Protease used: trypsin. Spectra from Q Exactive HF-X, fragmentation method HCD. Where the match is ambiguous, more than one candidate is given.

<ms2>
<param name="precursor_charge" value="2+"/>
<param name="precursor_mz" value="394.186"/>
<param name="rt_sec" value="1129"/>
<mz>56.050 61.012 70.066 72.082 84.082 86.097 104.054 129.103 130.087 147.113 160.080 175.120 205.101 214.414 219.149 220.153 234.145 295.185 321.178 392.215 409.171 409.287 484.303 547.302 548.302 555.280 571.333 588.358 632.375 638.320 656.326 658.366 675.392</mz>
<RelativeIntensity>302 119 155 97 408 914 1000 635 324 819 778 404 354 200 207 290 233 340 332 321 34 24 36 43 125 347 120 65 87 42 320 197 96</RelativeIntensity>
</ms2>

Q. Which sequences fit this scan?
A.
  MTYASSK	secure, 99%

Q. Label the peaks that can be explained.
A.
| m/z | ion |
|---|---|
| 147.113 | y1 |
| 234.145 | y2 |
| 321.178 | y3 |
| 392.215 | y4 |
| 555.280 | y5 |
| 656.326 | y6 |
| 129.103 | y1-H2O |
| 130.087 | y1-NH3 |
| 638.320 | y6-H2O |
| 205.101 | a2 |
| 409.171 | int YASS |
| 84.082 | imm K-NH3 |
| 104.054 | imm M |

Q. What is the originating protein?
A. Cofilin/actin-depolymerizing factor homolog 1 (PFE0165w, Q8I467), residues 89 to 95.

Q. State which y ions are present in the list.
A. y1, y2, y3, y4, y5 and y6.

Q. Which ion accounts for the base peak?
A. The ion observed at m/z 104.054 is imm M. It represents the immonium ion of methionine.

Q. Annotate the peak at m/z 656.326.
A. The peak at m/z 656.326 is the ion y6, which here means the last 6 residues (TYASSK), charge 1+.